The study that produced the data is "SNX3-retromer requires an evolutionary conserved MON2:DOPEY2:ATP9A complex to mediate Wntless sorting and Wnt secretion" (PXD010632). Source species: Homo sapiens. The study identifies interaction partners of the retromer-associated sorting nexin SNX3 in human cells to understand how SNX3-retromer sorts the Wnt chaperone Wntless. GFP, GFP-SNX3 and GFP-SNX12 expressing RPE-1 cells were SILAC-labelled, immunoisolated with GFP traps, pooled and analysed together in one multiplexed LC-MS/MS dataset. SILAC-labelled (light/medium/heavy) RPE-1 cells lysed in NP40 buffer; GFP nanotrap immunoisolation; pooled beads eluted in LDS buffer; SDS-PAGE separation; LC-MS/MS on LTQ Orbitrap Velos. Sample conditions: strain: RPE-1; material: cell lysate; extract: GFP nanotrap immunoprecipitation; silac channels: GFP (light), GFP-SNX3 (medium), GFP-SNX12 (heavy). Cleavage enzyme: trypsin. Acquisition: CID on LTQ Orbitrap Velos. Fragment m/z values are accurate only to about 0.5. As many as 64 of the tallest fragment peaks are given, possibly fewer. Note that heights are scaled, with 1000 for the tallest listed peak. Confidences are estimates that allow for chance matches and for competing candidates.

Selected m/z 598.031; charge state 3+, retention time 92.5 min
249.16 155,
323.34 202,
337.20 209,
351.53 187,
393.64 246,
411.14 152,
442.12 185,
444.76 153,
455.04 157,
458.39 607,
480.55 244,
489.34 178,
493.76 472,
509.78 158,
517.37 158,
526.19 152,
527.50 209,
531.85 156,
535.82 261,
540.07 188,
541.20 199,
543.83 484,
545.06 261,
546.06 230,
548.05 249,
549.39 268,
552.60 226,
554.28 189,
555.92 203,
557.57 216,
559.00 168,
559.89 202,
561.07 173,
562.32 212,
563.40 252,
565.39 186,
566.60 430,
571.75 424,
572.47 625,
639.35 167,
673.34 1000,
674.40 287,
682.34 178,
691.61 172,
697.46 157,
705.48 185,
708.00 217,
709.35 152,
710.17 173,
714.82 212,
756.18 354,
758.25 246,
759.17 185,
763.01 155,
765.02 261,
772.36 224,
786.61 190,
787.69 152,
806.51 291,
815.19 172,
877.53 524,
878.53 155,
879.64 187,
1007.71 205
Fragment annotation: [(249.16, "a2"), (337.20, "b5^2+"), (458.39, "b7^2+"), (493.76, "b8^2+"), (543.83, "y14^3+"), (673.34, "b5"), (674.40, "b5 isotope"), (705.48, "y6"), (756.18, "b13-H2O^2+"), (765.02, "b13^2+"), (786.61, "b6"), (806.51, "y7"), (815.19, "y14^2+"), (877.53, "y8"), (878.53, "y8 isotope")]
Plausible peptides:
- YLR[Label:13C(6)]PHLEATLQLSLK[Label:2H(4)] - 99%
Elemental formula: C76[13C]6H132[2H]4N22O22; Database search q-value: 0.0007